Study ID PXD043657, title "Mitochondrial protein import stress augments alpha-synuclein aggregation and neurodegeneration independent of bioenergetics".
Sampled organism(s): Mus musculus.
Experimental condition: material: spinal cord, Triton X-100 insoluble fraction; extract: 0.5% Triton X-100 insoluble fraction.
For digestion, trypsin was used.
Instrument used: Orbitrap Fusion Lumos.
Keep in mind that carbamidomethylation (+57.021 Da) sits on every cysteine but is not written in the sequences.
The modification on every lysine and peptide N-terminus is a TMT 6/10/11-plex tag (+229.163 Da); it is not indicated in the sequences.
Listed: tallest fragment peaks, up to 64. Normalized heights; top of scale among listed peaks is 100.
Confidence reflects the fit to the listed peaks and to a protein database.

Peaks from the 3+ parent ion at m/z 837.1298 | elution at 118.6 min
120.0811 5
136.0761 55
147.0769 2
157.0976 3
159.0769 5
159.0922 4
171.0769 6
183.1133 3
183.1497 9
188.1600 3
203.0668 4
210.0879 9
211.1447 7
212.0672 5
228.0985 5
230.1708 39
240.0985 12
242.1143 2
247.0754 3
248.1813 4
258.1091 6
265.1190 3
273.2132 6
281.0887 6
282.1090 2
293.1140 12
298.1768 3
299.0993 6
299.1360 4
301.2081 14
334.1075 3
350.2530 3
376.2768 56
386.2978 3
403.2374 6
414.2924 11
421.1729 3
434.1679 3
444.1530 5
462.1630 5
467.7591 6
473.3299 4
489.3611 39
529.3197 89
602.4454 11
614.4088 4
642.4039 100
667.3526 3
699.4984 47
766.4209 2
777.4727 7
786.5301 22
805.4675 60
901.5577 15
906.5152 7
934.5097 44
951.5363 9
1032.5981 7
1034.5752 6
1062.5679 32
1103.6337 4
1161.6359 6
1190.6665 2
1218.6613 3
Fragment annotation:
* 642.4039 = b4
* 529.3197 = b3
* 805.4675 = b5
* 376.2768 = y1
* 136.0761 = Imm-Y
* 699.4984 = y4
* 934.5097 = b6
* 230.1708 = whole tag
* 489.3611 = y2
* 1062.5679 = b7
* 786.5301 = y5
* 901.5577 = y6
* 301.2081 = b1
* 240.0985 = internal-EQ-H2O
* 293.1140 = internal-YE
* 414.2924 = b2
* 602.4454 = y3
* 183.1497 = internal-PL-CO
* 1032.5981 = y7
* 777.4727 = a5
* 906.5152 = a6
* 211.1447 = internal-PL
* 1034.5752 = a7
* 258.1091 = internal-EQ
* 1161.6359 = b8
* 273.2132 = a1
* 159.0769 = internal-GT
* 614.4088 = a4
* 1103.6337 = y8
* 203.0668 = internal-DS
* 157.0976 = internal-VG
* 265.1190 = internal-YE-CO
* 421.1729 = internal-YEQ
* 298.1768 = internal-SPL
* 1218.6613 = b9
* 350.2530 = y4^2+
* 334.1075 = internal-MDS
* 386.2978 = a2
* 247.0754 = internal-MD
* 1190.6665 = y9
What it could be:
* AIDIYEQVGTSAMDSPLLK [99%]
Elemental formula: C106[13C]8H187N23[15N]2O35S
Monoisotopic mass: 2508.3551 Da
Error: +5.0 ppm
Cleavages seen: 18 of 18
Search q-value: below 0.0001
Organism: Mus musculus
Residues whose order the peaks leave open: none